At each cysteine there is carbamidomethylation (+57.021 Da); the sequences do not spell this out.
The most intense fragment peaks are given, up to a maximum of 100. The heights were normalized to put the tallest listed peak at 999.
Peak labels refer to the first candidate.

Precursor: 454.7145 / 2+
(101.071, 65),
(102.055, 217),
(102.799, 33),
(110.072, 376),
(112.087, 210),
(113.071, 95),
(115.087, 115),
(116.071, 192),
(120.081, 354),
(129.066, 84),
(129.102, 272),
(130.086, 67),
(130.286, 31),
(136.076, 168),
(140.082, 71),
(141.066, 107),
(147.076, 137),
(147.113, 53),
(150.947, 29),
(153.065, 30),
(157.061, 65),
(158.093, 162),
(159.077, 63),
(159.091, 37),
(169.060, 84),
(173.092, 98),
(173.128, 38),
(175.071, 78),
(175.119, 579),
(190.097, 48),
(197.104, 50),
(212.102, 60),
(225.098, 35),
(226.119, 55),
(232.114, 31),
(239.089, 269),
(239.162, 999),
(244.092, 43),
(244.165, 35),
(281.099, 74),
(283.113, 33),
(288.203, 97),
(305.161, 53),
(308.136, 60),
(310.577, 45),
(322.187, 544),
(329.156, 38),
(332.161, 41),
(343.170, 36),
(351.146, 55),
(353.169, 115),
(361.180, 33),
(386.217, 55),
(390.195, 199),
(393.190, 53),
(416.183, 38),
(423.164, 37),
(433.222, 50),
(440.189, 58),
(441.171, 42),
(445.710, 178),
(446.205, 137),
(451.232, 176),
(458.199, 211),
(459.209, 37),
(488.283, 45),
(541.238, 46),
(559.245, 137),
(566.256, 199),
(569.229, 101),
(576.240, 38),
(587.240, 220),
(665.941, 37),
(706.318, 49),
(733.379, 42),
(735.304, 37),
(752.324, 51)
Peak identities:
m/z 175.119: y1
m/z 322.187: y2
m/z 451.232: y3
m/z 566.256: y4
m/z 390.195: y6^2
m/z 343.170: b3
m/z 458.199: b4
m/z 587.240: b5
m/z 158.093: y1-17
m/z 305.161: y2-17
m/z 433.222: y3-18
m/z 353.169: y5-17^2
m/z 169.060: b2-18
m/z 440.189: b4-18
m/z 441.171: b4-17
m/z 569.229: b5-18
m/z 102.055: a1
m/z 159.077: a2
m/z 559.245: a5
m/z 445.710: parent-18^2
m/z 446.205: parent-17^2
m/z 329.156: int GRD
m/z 112.087: imm R-17
m/z 120.081: imm F
Putative IDs: {"EGRDEFR": "98%"}
Molecular formula: C37H57N13O14 | Calculated mass: 907.4148 Da | Cleavages seen: 5 of 6 | Cleavage: one end was not made by the enzyme | Order taken from the database: G2-R3

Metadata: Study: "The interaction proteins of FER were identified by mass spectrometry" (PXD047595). The origin of the sample is Arabidopsis thaliana. Digest: trypsin. Acquisition details: instrument Q Exactive Plus, fragmentation HCD.